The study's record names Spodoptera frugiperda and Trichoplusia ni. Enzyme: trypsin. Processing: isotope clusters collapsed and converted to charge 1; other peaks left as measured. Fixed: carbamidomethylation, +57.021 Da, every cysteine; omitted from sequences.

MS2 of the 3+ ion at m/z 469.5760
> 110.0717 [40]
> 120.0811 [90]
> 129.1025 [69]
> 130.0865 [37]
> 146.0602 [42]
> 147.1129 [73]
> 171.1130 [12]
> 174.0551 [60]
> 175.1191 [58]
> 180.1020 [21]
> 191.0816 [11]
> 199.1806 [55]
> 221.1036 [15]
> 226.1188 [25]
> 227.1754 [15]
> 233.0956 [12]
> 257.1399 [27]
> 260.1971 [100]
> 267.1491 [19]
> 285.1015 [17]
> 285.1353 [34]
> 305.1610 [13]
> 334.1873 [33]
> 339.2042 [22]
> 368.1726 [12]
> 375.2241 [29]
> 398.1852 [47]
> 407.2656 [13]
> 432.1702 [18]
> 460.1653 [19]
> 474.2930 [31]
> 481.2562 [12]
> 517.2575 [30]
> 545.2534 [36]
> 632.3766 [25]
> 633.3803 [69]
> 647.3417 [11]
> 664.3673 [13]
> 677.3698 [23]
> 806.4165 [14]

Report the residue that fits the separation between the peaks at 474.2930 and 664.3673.
With a residue mass of 190.0742, tryptophan (W) with oxidation to kynurenine matches the gap of 190.0743.

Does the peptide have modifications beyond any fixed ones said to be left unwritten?
Yes. Modification entry: oxidation on M2 and oxidation to kynurenine on W7.

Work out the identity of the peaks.
147.1129 is y1, 260.1971 is y2, 375.2241 is y3, 474.2930 is y4, 664.3673 is y5, 398.1852 is b3, 545.2534 is b4, 129.1025 is y1-H2O, 130.0865 is y1-NH3, 647.3417 is y5-NH3, 334.1873 is b3-CH4SO, 481.2562 is b4-CH4SO, 517.2575 is a4, 432.1702 is internal M[+15.9949]HF, 110.0717 is imm(H), 120.0811 is imm(F)

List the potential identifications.
LM[+15.9949]HFPTW[+3.9949]VDLK, probability 85%

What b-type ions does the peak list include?
b3 and b4.

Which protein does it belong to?
ATP-dependent RNA helicase (SFRICE_006635, A0A2H1W1Y1, Spodoptera frugiperda), residues 418 to 428 (not unique: other genes encoding it, 2).